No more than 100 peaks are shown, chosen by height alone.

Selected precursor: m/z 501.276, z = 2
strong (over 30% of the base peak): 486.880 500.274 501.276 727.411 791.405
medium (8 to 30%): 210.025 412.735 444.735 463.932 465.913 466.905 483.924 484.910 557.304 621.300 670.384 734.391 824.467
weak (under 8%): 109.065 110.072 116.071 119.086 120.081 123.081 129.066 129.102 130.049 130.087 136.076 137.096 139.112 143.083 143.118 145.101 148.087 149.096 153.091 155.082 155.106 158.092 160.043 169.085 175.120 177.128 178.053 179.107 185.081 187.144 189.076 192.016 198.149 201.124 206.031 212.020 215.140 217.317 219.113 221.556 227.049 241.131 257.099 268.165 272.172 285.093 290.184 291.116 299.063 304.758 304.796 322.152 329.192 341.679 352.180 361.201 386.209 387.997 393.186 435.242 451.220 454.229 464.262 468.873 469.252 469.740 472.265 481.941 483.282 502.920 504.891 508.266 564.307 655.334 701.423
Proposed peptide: IPGLGELM(ox)R (very strong, 99%)
Elemental formula: C43H76N12O13S
Share of listed intensity explained: 50%
Bond coverage: 7 of 8
Protein: Partial AB-hydrolase lipase domain-containing protein (CHLRE_12g541352v5, A0A2K3D712)
Location: 1197-1205
Protein's organism: Chlamydomonas reinhardtii
Measured neutral mass: 1000.537 Da
Stretches of unproven order: G5-E6
Annotated peaks: [(158.092, "y1-NH3"), (175.120, "y1"), (268.165, "b3"), (322.152, "y2"), (412.735, "y8-CH4SO²⁺"), (435.242, "y3"), (444.735, "y8²⁺"), (454.229, "internal PGLGE"), (501.276, "prec²⁺"), (557.304, "y5-CH4SO"), (621.300, "y5"), (727.411, "y7-CH4SO"), (734.391, "y6"), (791.405, "y7"), (824.467, "y8-CH4SO")]

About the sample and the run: Species sampled: Chlamydomonas reinhardtii. Recorded for this sample: material: isolated lipid droplets; treatment: nitrogen starvation; genotype: abhd1-1 knockout. For digestion, trypsin was used. MS used: Q Exactive HF.